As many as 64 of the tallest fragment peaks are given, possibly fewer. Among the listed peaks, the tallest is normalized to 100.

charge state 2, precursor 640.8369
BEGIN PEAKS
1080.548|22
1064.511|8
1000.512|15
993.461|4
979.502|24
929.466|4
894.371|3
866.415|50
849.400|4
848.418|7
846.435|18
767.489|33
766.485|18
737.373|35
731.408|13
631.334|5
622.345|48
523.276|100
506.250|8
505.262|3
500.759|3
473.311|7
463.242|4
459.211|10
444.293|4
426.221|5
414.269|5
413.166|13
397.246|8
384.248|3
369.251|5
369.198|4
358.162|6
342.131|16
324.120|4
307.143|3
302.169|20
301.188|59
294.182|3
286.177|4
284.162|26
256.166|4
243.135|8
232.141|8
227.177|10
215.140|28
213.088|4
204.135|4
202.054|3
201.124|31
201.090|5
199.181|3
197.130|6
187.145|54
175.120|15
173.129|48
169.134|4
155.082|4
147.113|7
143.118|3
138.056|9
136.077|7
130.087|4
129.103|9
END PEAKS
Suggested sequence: SLTLEDVPGHGR, firm, 99%
PTMs: none
Chemical formula: C54H89N17O19
Theoretical neutral mass: 1279.6521 Da
Error: +5.6 ppm
Share of listed intensity explained: 62%
Cleavages seen: 10 of 11
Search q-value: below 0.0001
Fragment ions:
BEGIN PEAKS
1080.548|22 y10+
1064.511|8 unknown
1000.512|15 unknown
993.461|4 unknown
979.502|24 y9+
929.466|4 unknown
894.371|3 unknown
866.415|50 y8+
849.400|4 unknown
848.418|7 unknown
846.435|18 unknown
767.489|33 unknown
766.485|18 unknown
737.373|35 y7+
731.408|13 unknown
631.334|5 unknown
622.345|48 y6+
523.276|100 y5+
506.250|8 y5-NH3+
505.262|3 unknown
500.759|3 unknown
473.311|7 unknown
463.242|4 unknown
459.211|10 TLED internal
444.293|4 unknown
426.221|5 y4+
414.269|5 unknown
413.166|13 unknown
397.246|8 b4-H2O+
384.248|3 unknown
369.251|5 unknown
369.198|4 y3+
358.162|6 LED internal
342.131|16 unknown
324.120|4 unknown
307.143|3 unknown
302.169|20 b3+
301.188|59 unknown
294.182|3 unknown
286.177|4 unknown
284.162|26 b3-H2O+
256.166|4 unknown
243.135|8 LE internal
232.141|8 y2+
227.177|10 unknown
215.140|28 LT internal
213.088|4 unknown
204.135|4 unknown
202.054|3 unknown
201.124|31 b2+
201.090|5 unknown
199.181|3 unknown
197.130|6 VP internal
187.145|54 LT-CO internal
175.120|15 y1+
173.129|48 a2+
169.134|4 VP-CO internal
155.082|4 PG internal
147.113|7 unknown
143.118|3 unknown
138.056|9 unknown
136.077|7 unknown
130.087|4 unknown
129.103|9 unknown
END PEAKS

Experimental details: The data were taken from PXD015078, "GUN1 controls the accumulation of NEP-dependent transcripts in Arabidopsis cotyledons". The sample under study is from Arabidopsis thaliana. Experimental condition: strain: Col-0; genotype: wild type; material: seedlings (cotyledons); treatment: lincomycin; time: 6 days after sowing; extract: soluble protein fraction. Digested with trypsin. Acquisition instrument: Q Exactive.